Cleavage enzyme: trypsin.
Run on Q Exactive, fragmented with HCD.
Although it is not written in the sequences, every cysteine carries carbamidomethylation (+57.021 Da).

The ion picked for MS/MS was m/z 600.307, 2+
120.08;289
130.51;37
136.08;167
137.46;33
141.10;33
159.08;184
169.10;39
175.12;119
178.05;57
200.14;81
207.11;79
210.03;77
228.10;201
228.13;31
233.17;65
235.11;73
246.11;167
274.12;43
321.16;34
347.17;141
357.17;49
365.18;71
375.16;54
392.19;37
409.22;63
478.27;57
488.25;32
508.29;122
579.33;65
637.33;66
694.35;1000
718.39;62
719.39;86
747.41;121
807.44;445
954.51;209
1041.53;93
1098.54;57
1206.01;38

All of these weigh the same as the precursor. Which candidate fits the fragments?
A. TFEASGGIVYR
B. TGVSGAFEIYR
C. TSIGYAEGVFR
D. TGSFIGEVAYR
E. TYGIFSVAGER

It's D: TGSFIGEVAYR. Matched b and y ions stand at 2 for A, 4 for B, 2 for C, 10 for D and 2 for E.

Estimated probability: 99%
Interpreted peaks:
m/z 120.08: F immonium
m/z 136.08: Y immonium
m/z 159.08: b2
m/z 175.12: y1
m/z 207.11: internal SF-CO
m/z 228.10: b3-H2O
m/z 235.11: internal SF
m/z 246.11: b3
m/z 321.16: y2-NH3
m/z 357.17: internal GEVA
m/z 375.16: b4-H2O
m/z 392.19: y3-NH3
m/z 409.22: y3
m/z 488.25: b5-H2O
m/z 508.29: y4
m/z 637.33: y5
m/z 694.35: y6
m/z 807.44: y7
m/z 954.51: y8
m/z 1041.53: y9